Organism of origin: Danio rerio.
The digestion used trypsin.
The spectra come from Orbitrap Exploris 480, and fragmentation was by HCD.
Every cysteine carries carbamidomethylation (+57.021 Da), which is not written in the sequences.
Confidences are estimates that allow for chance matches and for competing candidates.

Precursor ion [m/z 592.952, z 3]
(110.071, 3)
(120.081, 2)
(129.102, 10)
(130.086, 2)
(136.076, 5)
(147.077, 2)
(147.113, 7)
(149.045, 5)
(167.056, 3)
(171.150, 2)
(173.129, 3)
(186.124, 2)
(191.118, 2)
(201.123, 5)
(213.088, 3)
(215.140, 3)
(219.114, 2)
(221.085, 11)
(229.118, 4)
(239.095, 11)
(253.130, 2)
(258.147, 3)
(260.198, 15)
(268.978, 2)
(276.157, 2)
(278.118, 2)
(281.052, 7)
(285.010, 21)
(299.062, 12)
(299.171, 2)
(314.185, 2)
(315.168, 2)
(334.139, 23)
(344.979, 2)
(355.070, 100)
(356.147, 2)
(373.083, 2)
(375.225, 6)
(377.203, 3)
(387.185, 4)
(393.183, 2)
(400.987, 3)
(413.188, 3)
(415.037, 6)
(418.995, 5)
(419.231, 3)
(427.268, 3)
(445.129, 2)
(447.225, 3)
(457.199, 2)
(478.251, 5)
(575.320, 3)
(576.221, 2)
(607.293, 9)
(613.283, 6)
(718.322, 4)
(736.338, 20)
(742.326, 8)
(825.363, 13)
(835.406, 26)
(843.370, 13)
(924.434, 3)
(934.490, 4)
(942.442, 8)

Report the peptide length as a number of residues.
It has 15 residues.

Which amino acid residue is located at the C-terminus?
K, lysine.

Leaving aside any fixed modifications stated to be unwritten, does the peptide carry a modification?
No modifications to list.

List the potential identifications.
KEEPEETVVEETTEK
Posterior probability: 99%
Other candidates: -

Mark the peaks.
147.113 y1; 276.157 y2; 377.203 y3; 478.251 y4; 607.293 y5; 736.338 y6; 835.406 y7; 258.147 b2; 387.185 b3; 613.283 b5; 742.326 b6; 843.370 b7; 942.442 b8; 129.102 y1-H2O; 130.086 y1-NH3; 718.322 y6-H2O; 825.363 b7-H2O; 413.188 b7-H2O++; 924.434 b8-H2O; 356.147 internal EEP

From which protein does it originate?
Nucleolar protein 58 (nop58, Q6P6X6), residues 527 to 541.

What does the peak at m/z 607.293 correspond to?
The peak at m/z 607.293 belongs to y5, i.e. the last 5 residues (ETTEK), charge 1+.

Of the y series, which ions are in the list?
y1, y2, y3, y4, y5, y6 and y7.